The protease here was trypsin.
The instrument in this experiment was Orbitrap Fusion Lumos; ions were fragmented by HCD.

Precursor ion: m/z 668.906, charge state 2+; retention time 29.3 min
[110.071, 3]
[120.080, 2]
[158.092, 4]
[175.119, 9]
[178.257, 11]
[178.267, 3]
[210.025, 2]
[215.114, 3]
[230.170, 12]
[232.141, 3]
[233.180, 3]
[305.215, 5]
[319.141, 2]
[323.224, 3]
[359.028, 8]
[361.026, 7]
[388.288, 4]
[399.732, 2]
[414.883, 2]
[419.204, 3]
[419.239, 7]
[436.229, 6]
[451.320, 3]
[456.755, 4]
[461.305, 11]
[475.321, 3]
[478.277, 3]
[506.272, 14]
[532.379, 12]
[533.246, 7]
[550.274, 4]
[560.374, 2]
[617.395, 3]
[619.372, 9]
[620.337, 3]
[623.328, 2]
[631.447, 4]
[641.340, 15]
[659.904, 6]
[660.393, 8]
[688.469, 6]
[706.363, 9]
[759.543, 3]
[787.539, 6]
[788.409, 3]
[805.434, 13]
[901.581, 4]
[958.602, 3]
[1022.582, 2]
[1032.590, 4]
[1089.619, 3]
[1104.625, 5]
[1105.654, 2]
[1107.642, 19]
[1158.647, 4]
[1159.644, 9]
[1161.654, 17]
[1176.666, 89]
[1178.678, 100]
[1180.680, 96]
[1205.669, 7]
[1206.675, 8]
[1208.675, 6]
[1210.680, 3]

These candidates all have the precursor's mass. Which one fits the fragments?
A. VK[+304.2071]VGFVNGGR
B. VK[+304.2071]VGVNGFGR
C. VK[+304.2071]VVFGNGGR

B, which is VK[+304.2071]VGVNGFGR.

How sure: 0.99
Labelled peaks:
805.434,y8
532.379,b2
175.119,y1
706.363,y7
619.372,y9^2
660.393,parent-NH3^2
533.246,y5-NH3
688.469,b4
436.229,y4
659.904,parent-H2O^2
787.539,b5
305.215,cleaved tag
631.447,b3
901.581,b6
550.274,y5
158.092,y1-NH3
232.141,y2
759.543,a5
419.204,y4-NH3
788.409,y8-NH3
215.114,y2-NH3
958.602,b7
120.080,imm(F)